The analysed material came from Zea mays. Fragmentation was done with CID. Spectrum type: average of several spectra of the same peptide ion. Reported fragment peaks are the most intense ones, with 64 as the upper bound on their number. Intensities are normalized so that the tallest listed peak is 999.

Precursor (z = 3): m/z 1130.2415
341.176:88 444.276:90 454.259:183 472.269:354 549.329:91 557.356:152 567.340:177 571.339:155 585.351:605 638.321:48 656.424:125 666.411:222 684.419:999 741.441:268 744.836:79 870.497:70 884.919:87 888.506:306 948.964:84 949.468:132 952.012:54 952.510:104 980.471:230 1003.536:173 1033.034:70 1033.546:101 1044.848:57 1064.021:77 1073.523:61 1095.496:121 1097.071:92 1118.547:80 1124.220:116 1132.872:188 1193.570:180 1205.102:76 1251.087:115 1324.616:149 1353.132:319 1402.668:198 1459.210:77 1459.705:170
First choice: GLSTLIVGFDPYTQKPALYQTDPSGTFSAWK
Probability: 0.90
Matched intensity: 88%
Order not shown by the fragments: G1-L2, S3-L5, P11-Q14, P16-Y19, P23-T26, F27-K31
Peak assignments:
- 341.176: b4-18
- 444.276: a5
- 454.259: b5-18
- 472.269: b5
- 557.356: a6
- 567.340: b6-18
- 585.351: b6
- 638.321: y5
- 656.424: a7
- 666.411: b7-18
- 684.419: b7
- 741.441: b8
- 870.497: b9-18
- 884.919: y16^2+
- 888.506: b9
- 948.964: y17^2+
- 949.468: y17^2+ isotope
- 980.471: y9
- 1003.536: b10
- 1033.034: b19^2+
- 1033.546: b19^2+ isotope
- 1073.523: y29^3+
- 1095.496: y10
- 1097.071: b20^2+
- 1124.220: prec-18^3+
- 1193.570: y21^2+
- 1205.102: b22^2+
- 1251.087: y22^2+
- 1324.616: y12
- 1353.132: y24^2+
- 1402.668: y25^2+
- 1459.210: y26^2+
- 1459.705: y26^2+ isotope